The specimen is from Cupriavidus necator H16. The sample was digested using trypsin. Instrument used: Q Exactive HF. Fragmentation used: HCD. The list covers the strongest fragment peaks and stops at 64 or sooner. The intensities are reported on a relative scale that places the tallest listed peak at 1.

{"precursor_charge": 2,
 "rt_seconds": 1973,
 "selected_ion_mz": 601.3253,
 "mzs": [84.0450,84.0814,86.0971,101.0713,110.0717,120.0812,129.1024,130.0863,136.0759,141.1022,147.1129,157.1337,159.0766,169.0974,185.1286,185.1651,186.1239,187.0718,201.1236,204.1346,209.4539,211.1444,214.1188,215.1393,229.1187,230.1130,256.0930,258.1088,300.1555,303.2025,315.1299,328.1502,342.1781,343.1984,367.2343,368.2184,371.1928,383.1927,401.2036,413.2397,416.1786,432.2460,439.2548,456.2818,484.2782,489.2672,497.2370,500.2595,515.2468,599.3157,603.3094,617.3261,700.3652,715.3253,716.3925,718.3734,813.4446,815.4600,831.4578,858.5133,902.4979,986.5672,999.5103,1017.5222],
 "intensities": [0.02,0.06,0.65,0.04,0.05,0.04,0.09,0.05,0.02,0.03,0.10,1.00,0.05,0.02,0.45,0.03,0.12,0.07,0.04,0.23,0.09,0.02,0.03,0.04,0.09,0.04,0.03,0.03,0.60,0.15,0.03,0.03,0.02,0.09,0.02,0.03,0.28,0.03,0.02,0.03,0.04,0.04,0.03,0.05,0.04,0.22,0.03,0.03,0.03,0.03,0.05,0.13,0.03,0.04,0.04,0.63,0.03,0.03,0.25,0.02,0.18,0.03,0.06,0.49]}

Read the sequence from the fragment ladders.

In neutral form, the 2+ precursor at m/z 601.3253 has a mass of 1200.636 Da.

Starting from water plus a proton (19.018), the y series reads from the C-terminus:
y1 147.1129: +128.0951 = K
y2 204.1346: +57.0217 = G
y3 303.2025: +99.0679 = V
y4 432.2460: +129.0435 = E
y5 489.2672: +57.0212 = G
y6 617.3261: +128.0589 = Q
y7 718.3734: +101.0473 = T
y8 831.4578: +113.0844 = L/I
y9 902.4979: +71.0401 = A
y10 1017.5222: +115.0243 = D
Whole peptide (MH+) minus the last y ion: 184.12 = tentatively A + L/I, order unknown

b ions: N-terminus first, starting mass one proton (1.007):
b2 185.1286: +184.1213 = tentatively A + L/I, order unknown
b3 300.1555: +115.0269 = D
b4 371.1928: +71.0373 = A
b5 484.2782: +113.0854 = L/I

Together the steps give {184.1213}DALTQGEVGK, with each open stretch written as its mass. I and L are not distinguished.

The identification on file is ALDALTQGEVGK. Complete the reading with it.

AL weighs 184.121, for the gap of 184.1213.
Whole peptide: calculated 1200.635 Da, measured 1200.636.

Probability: 99%
Explained peaks: 147.1129 y1, 204.1346 y2, 303.2025 y3, 432.2460 y4, 489.2672 y5, 617.3261 y6, 718.3734 y7, 831.4578 y8, 902.4979 y9, 1017.5222 y10, 185.1286 b2, 300.1555 b3, 371.1928 b4, 484.2782 b5, 129.1024 y1-H2O, 130.0863 y1-NH3, 186.1239 y2-H2O, 599.3157 y6-H2O, 700.3652 y7-H2O, 813.4446 y8-H2O, 999.5103 y10-H2O, 500.2595 y10-H2O 2+, 157.1337 a2, 343.1984 a4, 456.2818 a5, 159.0766 internal DA-CO, 187.0718 internal DA, 201.1236 internal LD-CO, 215.1393 internal LT, 229.1187 internal LD, 230.1130 internal TQ, 315.1299 internal QGE, 401.2036 internal DALT, 413.2397 internal LDAL, 416.1786 internal TQGE, 84.0450 immonium E-H2O, 84.0814 immonium K-NH3, 86.0971 immonium L/I, 101.0713 immonium Q